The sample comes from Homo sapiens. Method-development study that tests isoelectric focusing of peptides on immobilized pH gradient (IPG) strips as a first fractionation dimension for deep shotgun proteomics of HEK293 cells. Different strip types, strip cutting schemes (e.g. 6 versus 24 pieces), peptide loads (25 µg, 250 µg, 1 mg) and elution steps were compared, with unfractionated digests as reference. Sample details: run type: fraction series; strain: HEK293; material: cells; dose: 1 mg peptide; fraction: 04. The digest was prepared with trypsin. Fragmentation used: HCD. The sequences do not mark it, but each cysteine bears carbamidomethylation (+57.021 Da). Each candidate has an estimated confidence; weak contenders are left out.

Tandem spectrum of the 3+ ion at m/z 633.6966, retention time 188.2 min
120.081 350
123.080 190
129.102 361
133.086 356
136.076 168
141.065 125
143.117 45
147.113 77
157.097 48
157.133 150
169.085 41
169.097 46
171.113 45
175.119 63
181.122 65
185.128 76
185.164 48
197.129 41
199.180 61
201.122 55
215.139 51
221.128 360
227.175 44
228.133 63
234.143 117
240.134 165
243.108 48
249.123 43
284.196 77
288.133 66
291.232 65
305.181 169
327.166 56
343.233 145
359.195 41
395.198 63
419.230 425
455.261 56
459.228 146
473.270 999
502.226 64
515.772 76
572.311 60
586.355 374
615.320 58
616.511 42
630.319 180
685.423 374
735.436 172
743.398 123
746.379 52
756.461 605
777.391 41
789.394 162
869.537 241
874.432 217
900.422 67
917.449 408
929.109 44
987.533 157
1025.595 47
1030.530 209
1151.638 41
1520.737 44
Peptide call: (carb)-PFKPFEQLLAVLPAASK
Certainty: 99%
PTMs: carbamylation on the N-terminus | Formula: C91H143N21O23 | Bond coverage: 12 of 16 | Organism: Homo sapiens
Marked peaks: immonium F at 120.081 | y1-18 at 129.102 | b1 at 141.065 | int. AV-28 at 143.117 | y1 at 147.113 | int. LA-28 at 157.133 | int. PA at 169.097 | int. AV at 171.113 | int. LA at 185.128 | int. LL-28 at 199.180 | int. LL at 227.175 | y5-18^2 at 228.133 | y2 at 234.143 | int. PAA at 240.134 | int. LAV at 284.196 | b2 at 288.133 | y3 at 305.181 | int. PAAS at 327.166 | y4-17 at 359.195 | b6^2 at 395.198 | y5-18 at 455.261 | b7^2 at 459.228 | y5 at 473.270 | int. PFEQ at 502.226 | b8^2 at 515.772 | b9^2 at 572.311 | y6 at 586.355 | y7 at 685.423 | y8 at 756.461 | b6 at 789.394 | y9 at 869.537 | b7-17 at 900.422 | b7 at 917.449 | b8 at 1030.530